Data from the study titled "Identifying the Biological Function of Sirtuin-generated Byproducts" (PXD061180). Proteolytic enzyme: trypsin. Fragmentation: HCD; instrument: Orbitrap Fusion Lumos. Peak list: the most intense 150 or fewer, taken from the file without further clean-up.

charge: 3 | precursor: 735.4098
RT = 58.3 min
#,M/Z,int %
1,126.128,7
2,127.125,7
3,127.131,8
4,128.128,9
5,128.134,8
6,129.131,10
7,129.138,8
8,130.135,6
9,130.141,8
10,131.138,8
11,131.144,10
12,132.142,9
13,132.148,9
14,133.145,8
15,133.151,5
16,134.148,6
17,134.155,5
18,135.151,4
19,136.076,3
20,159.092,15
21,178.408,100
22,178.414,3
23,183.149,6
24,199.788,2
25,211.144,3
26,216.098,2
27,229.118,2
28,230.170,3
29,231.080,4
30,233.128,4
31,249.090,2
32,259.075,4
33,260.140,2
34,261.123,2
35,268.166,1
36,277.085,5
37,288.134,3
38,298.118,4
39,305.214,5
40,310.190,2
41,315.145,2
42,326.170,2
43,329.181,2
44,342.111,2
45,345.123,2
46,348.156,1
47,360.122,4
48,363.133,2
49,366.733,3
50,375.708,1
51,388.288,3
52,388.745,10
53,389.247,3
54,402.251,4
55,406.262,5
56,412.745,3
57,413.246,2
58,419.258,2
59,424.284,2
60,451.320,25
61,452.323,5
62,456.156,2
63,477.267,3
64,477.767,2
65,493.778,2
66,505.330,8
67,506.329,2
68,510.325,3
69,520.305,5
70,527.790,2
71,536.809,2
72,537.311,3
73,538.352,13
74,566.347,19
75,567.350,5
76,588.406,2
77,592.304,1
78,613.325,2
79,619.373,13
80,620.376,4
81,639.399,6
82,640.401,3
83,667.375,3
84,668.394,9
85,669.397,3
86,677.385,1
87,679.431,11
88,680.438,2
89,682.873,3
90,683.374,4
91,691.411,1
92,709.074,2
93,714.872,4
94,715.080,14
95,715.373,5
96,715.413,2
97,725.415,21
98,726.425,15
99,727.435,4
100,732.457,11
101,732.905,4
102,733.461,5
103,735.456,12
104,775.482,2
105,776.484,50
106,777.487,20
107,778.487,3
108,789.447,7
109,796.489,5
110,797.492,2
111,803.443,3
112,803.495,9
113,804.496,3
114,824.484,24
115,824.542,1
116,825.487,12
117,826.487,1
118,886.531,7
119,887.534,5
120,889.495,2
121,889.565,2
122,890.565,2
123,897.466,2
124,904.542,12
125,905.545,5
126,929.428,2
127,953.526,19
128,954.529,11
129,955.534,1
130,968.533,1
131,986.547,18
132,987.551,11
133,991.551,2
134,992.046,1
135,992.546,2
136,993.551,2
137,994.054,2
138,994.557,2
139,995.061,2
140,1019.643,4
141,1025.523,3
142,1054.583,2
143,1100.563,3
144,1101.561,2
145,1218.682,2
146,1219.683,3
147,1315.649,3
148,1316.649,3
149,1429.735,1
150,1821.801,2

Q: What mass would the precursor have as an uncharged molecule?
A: 2203.208 Da; that is (m/z − 1.00728) times 3.

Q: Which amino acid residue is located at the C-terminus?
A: K, lysine.

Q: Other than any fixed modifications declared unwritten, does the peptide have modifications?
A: Yes. Mods: a TMTpro tag on the N-terminus, oxidation on M7 and a TMTpro tag on K14.

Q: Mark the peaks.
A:
451.320,y1+
566.347,y2+
679.431,y3+
776.484,y4+
388.745,y4++
889.565,y5+
406.262,b1+
505.330,b2+
668.394,b3+
725.415,b4+
824.484,b5+
953.526,b6+
1100.563,b7+
1315.649,b9+
796.489,a5+
326.170,int(PLD)
329.181,int(TNL)
345.123,int(M[Oxidation]TN-H2O)
363.133,int(M[Oxidation]TN)
136.076,immonium Y
305.214,tag ion
126.128,reporter
127.125,reporter
127.131,reporter
128.128,reporter
128.134,reporter
129.131,reporter
129.138,reporter
130.135,reporter
130.141,reporter
131.138,reporter
131.144,reporter
132.142,reporter
132.148,reporter
133.145,reporter
133.151,reporter
134.148,reporter
134.155,reporter
135.151,reporter
389.247,y4++ M+1
452.323,y1+ M+1
506.329,b2+ M+1
567.350,y2+ M+1
669.397,b3+ M+1
680.438,y3+ M+1
777.487,y4+ M+1
778.487,y4+ M+2
797.492,a5+ M+1
825.487,b5+ M+1
826.487,b5+ M+2
890.565,y5+ M+1
954.529,b6+ M+1
955.534,b6+ M+2
1101.561,b7+ M+1
1316.649,b9+ M+1

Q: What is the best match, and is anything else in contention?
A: [TMTpro]-TVYGVEM[Oxidation]TNLPLDK[TMTpro]
Estimated probability: 0.99

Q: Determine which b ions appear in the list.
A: b1, b2, b3, b4, b5, b6, b7 and b9.

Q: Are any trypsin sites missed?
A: There are none.

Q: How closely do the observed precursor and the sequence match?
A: The calculated value is m/z 735.4091, and the resulting error is +0.9 ppm.

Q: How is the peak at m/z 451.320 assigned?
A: The peak at m/z 451.320 comes from y1+, that is, the last residue (K), charge 1+.